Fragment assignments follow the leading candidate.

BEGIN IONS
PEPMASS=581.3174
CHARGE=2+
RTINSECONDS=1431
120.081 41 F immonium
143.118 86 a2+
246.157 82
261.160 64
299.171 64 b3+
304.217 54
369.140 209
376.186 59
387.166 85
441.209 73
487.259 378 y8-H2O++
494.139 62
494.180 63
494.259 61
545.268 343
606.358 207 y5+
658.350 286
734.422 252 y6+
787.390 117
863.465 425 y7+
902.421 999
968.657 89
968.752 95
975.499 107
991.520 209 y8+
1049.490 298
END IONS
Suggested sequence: GLQEQFQIAK (90%)
Modified residues: none
Elemental formula: C52H84N14O16
Monoisotopic mass: 1160.6190 Da
Precursor error: +1.1 ppm
Share of listed intensity explained: 35%
Bonds covered: 4 of 9
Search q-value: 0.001
Source protein: Vacuolar ATP synthase subunit d (SS50377_17202, V6LF31)
Location: 291-300
Residues whose order the peaks leave open: G1-L2, F6-K10
Probable second peptide in the scan: IFDEISPDAR, charge 2, m/z 581.79; its peaks: y2+ 246.157, b2+ 261.160, b3+ 376.186, y5+ 545.268, y6+ 658.350, y7+ 787.390, y8+ 902.421, y9+ 1049.490

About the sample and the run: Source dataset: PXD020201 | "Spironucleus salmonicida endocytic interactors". The specimen is from Spironucleus salmonicida. Recorded for this sample: extract: native anti-HA co-immunoprecipitation eluate. Protein digestion was performed with trypsin. The measurements were made on Orbitrap Fusion Lumos.